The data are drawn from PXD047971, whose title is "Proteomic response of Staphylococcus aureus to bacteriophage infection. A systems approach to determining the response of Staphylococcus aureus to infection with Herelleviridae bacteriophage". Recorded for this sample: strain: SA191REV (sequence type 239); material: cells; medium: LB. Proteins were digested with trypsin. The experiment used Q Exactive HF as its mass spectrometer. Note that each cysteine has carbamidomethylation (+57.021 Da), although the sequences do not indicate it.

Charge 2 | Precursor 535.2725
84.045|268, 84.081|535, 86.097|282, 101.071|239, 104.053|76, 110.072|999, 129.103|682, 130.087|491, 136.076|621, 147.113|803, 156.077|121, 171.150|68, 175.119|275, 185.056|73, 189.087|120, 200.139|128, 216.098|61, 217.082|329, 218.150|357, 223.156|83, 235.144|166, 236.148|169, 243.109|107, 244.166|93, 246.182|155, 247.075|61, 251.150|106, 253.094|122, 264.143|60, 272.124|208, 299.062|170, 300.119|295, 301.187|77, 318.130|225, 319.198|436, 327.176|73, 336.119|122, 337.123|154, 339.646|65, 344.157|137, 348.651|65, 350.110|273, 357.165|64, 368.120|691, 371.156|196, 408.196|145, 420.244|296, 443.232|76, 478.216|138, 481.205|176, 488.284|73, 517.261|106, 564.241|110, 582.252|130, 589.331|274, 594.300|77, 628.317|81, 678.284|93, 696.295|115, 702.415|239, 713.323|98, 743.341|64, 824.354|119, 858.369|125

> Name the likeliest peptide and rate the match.
DDHLTNQVK
Estimated confidence: 90%

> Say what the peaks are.
imm H (110.072), y1 (147.113), b3 (368.120), y1-H2O (129.103), imm K-NH3 (84.081), y1-NH3 (130.087), y7^2+ (420.244), imm L/I (86.097), y5 (589.331), b3-H2O (350.110), imm Q-NH3 (84.045), y6 (702.415), imm Q (101.071), b4 (481.205), y2 (246.182), internal TNQ (344.157), b5 (582.252), internal DH (253.094), b7 (824.354), b6 (696.295), b5-H2O (564.241), internal NQ (243.109), internal HL (251.150), b6-H2O (678.284), internal HL-CO (223.156), y4 (488.284), b6-H2O^2+ (339.646), b6^2+ (348.651), internal TN (216.098)

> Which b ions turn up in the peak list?
b3, b4, b5, b6 and b7.

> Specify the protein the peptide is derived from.
DEAD-box ATP-dependent RNA helicase CshB (cshB, A0A6G4Q2H8), residues 391 to 399; number of other genes with the same peptide: 2.